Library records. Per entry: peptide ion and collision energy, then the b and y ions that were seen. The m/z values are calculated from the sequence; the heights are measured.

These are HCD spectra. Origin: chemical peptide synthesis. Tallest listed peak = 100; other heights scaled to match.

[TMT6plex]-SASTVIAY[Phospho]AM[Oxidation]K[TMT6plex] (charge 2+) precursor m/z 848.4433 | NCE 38
    317.202 <53> (b1)
    376.276 <70> (y1)
    388.239 <48> (b2)
    475.271 <40> (b3)
    523.311 <6> (y2)
    576.319 <78> (b4)
    594.348 <9> (y3)
    675.387 <100> (b5)
    788.472 <61> (b6)
    837.378 <5> (y4)
    859.509 <41> (b7)
    908.415 <8> (y5)
    1021.499 <6> (y6)
    1102.538 <14> (b8)
    1120.568 <2> (y7)
    1173.575 <9> (b9)
    1308.647 <2> (y9)

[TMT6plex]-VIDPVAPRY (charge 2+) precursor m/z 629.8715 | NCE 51
    329.239 <57> (b1)
    435.235 <16> (y3)
    442.323 <21> (b2)
    506.272 <6> (y4)
    539.335 <93> (b8(2+))
    557.350 <100> (b3)
    605.341 <3> (y5)
    654.402 <13> (b4)
    702.393 <52> (y6)
    753.471 <4> (b5)

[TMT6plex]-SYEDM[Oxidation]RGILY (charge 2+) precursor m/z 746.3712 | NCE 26
    182.081 <2> (y1)
    295.165 <4> (y2)
    317.202 <5> (b1)
    480.266 <2> (b2)
    514.239 <6> (b6(2+))
    542.750 <1> (b7(2+))
    599.292 <7> (b8(2+))
    609.308 <6> (b3)
    621.372 <2> (y5)
    655.834 <19> (b9(2+))
    724.335 <100> (b4)
    768.407 <48> (y6)
    871.370 <2> (b5)
    883.434 <3> (y7)
    1012.477 <1> (y8)
    1175.540 <2> (y9)

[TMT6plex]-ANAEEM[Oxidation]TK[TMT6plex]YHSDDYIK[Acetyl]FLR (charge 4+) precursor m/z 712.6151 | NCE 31
    175.119 <36> (y1)
    288.203 <14> (y2)
    301.207 <12> (b1)
    415.250 <18> (b2)
    435.271 <32> (y3)
    486.287 <49> (b3)
    550.617 <52> (b10(3+))
    579.627 <28> (b11(3+))
    605.377 <98> (y4)
    615.330 <82> (b4)
    617.970 <57> (b12(3+))
    656.312 <71> (b13(3+))
    668.338 <24> (y10(2+))
    675.360 <78> (b8(2+))
    710.667 <37> (b14(3+))
    718.461 <52> (y5)
    744.373 <67> (b5)
    748.361 <36> (b15(3+))
    756.892 <82> (b9(2+))
    805.063 <18> (b16(3+))
    881.524 <75> (y6)
    979.023 <16> (y13(2+))
    996.551 <54> (y7)
    1111.578 <54> (y8)
    1198.610 <100> (y9)
    1335.669 <22> (y10)

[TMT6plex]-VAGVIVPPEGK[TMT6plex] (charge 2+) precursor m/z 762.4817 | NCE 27
    329.239 <23> (b1)
    376.276 <4> (y1)
    378.726 <4> (y5(2+))
    400.276 <14> (b2)
    433.297 <15> (y2)
    457.297 <10> (b3)
    556.366 <29> (b4)
    562.340 <2> (y3)
    659.393 <7> (y4)
    669.450 <36> (b5)
    756.445 <100> (y5)
    768.518 <64> (b6)
    855.514 <13> (y6)
    968.598 <7> (y7)
    1067.666 <1> (y8)
    1091.666 <1> (b9)
    1124.688 <3> (y9)
    1195.725 <5> (y10)

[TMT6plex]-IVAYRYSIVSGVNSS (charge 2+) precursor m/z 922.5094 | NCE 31
    193.082 <7> (y2)
    307.125 <14> (y3)
    343.254 <54> (b1)
    442.323 <20> (b2)
    513.360 <13> (b3)
    541.813 <7> (b7(2+))
    550.247 <10> (y6)
    598.355 <12> (b8(2+))
    647.890 <26> (b9(2+))
    649.315 <4> (y7)
    676.423 <7> (b4)
    691.406 <15> (b10(2+))
    719.916 <60> (b11(2+))
    769.451 <76> (b12(2+))
    826.472 <100> (b13(2+))
    832.524 <4> (b5)
    869.988 <52> (b14(2+))
    1082.620 <3> (b7)
    1195.704 <5> (b8)
    1294.772 <13> (b9)
    1381.804 <4> (b10)
    1402.696 <7> (y13)
    1501.765 <11> (y14)
    1537.894 <3> (b12)

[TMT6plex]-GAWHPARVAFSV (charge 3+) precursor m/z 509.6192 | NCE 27
    118.086 <12> (y1)
    120.081 <3> (imm(F))
    205.118 <24> (y2)
    341.187 <71> (b4(2+))
    352.187 <2> (y3)
    358.229 <6> (b2)
    423.745 <48> (y8(2+))
    425.232 <2> (b6(2+))
    492.275 <6> (y9(2+))
    503.283 <5> (b7(2+))
    544.308 <29> (b3)
    552.817 <2> (b8(2+))
    588.335 <17> (b9(2+))
    661.870 <42> (b10(2+))
    678.393 <2> (y6)
    681.367 <36> (b4)
    705.386 <34> (b11(2+))
    749.430 <6> (y7)
    846.483 <100> (y8)

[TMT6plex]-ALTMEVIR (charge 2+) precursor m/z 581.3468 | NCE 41
    175.119 <85> (y1)
    288.203 <10> (y2)
    301.207 <33> (b1)
    387.271 <24> (y3)
    414.291 <21> (b2)
    515.339 <43> (b3)
    646.380 <39> (b4)
    748.402 <19> (y6)
    775.422 <100> (b5)
    861.486 <15> (y7)
    874.491 <24> (b6)

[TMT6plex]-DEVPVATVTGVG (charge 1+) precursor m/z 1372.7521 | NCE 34
    345.197 <18> (b1)
    474.240 <84> (b2)
    573.308 <100> (b3)
    670.361 <17> (b4)
    769.429 <34> (b5)
    800.451 <4> (y9)
    840.466 <25> (b6)
    941.514 <20> (b7)
    1040.583 <10> (b8)
    1141.630 <6> (b9)
    1198.652 <7> (b10)
    1297.720 <5> (b11)

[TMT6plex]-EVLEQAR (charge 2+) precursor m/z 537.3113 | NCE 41
    175.119 <100> (y1)
    246.156 <12> (y2)
    359.213 <69> (b1)
    374.215 <38> (y3)
    458.281 <84> (b2)
    503.257 <11> (y4)
    571.365 <84> (b3)
    616.341 <19> (y5)
    700.408 <77> (b4)
    715.410 <36> (y6)
    828.466 <26> (b5)

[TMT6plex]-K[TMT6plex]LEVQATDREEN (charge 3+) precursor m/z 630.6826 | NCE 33
    133.061 <12> (y1)
    294.218 <23> (b1(2+))
    350.760 <16> (b2(2+))
    415.281 <100> (b3(2+))
    464.815 <37> (b4(2+))
    528.845 <53> (b5(2+))
    547.247 <28> (y4)
    564.363 <30> (b6(2+))
    587.428 <5> (b1)
    614.887 <14> (b7(2+))
    662.274 <7> (y5)
    672.400 <56> (b8(2+))
    763.322 <12> (y6)
    829.555 <7> (b3)
    834.359 <18> (y7)
    962.417 <12> (y8)
    1061.486 <16> (y9)

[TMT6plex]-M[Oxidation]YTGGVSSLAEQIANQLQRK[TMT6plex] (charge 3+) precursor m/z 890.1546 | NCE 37
    376.276 <100> (y1)
    377.206 <35> (b1)
    451.293 <12> (y5(2+))
    508.314 <18> (y6(2+))
    532.377 <12> (y2)
    540.269 <12> (b2)
    543.833 <18> (y7(2+))
    600.375 <18> (y8(2+))
    641.317 <12> (b3)
    660.435 <12> (y3)
    664.404 <47> (y9(2+))
    728.925 <24> (y10(2+))
    755.360 <18> (b5)
    764.444 <24> (y11(2+))
    773.519 <18> (y4)
    820.986 <12> (y12(2+))
    864.502 <35> (y13(2+))
    908.018 <29> (y14(2+))
    957.552 <12> (y15(2+))
    986.063 <12> (y16(2+))
    1014.574 <65> (y17(2+))
    1015.621 <35> (y6)
    1028.492 <12> (b8)
    1065.097 <29> (y18(2+))
    1086.658 <41> (y7)
    1146.629 <35> (y19(2+))
    1199.742 <18> (y8)
    1327.801 <12> (y9)
    1456.843 <6> (y10)

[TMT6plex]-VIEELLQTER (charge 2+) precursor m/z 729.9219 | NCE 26
    175.119 <82> (y1)
    304.162 <7> (y2)
    329.239 <100> (b1)
    405.209 <9> (y3)
    442.323 <39> (b2)
    533.268 <10> (y4)
    571.365 <35> (b3)
    646.352 <14> (y5)
    700.408 <52> (b4)
    759.436 <39> (y6)
    813.492 <45> (b5)
    888.479 <31> (y7)
    926.576 <37> (b6)
    1017.521 <36> (y8)
    1054.635 <24> (b7)
    1130.605 <86> (y9)
    1155.682 <9> (b8)
    1284.725 <28> (b9)

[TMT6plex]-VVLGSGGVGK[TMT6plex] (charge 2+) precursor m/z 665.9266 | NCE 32
    329.239 <100> (b1)
    376.276 <18> (y1)
    428.307 <83> (b2)
    433.297 <30> (y2)
    501.811 <3> (y9(2+))
    532.366 <8> (y3)
    541.391 <67> (b3)
    589.387 <10> (y4)
    598.413 <25> (b4)
    646.409 <27> (y5)
    685.445 <18> (b5)
    733.441 <27> (y6)
    742.466 <8> (b6)
    790.462 <91> (y7)
    799.488 <10> (b7)
    898.556 <17> (b8)
    903.546 <66> (y8)
    955.577 <5> (b9)
    1002.615 <69> (y9)